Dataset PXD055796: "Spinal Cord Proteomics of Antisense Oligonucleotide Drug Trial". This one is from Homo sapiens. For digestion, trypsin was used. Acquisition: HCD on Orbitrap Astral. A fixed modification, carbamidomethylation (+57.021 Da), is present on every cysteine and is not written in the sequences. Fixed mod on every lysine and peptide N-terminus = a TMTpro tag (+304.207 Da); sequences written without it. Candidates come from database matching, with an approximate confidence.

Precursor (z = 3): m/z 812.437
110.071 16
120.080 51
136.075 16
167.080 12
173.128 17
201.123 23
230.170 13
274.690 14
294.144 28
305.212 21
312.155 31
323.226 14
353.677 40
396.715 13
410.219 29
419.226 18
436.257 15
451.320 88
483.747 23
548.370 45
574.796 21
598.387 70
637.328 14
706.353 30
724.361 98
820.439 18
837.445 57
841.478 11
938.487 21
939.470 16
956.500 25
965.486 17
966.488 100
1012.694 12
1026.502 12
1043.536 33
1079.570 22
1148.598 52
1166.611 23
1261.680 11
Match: MSNSLEISLISDNEFK (99%)
PTMs: only the fixed ones
Chemical formula: C94[13C]14H177N21[15N]4O35S
Theoretical neutral mass: 2434.2911 Da
Bond coverage: 12 of 15
Protein's organism: Homo sapiens
Neutral mass: 2434.289 Da
Labelled peaks: [(451.32, "y1"), (598.39, "y2"), (841.48, "y4"), (956.50, "y5"), (1043.54, "y6"), (436.26, "b1"), (637.33, "b3"), (724.36, "b4"), (837.45, "b5"), (966.49, "b6"), (1079.57, "b7"), (1166.61, "b8"), (938.49, "y5-H2O"), (939.47, "y5-NH3"), (1026.50, "y6-NH3"), (706.35, "b4-H2O"), (1148.60, "b8-H2O"), (1261.68, "b9-H2O"), (173.13, "int(SL-CO)"), (201.12, "int(SL)"), (120.08, "F immonium"), (305.21, "cleaved tag")]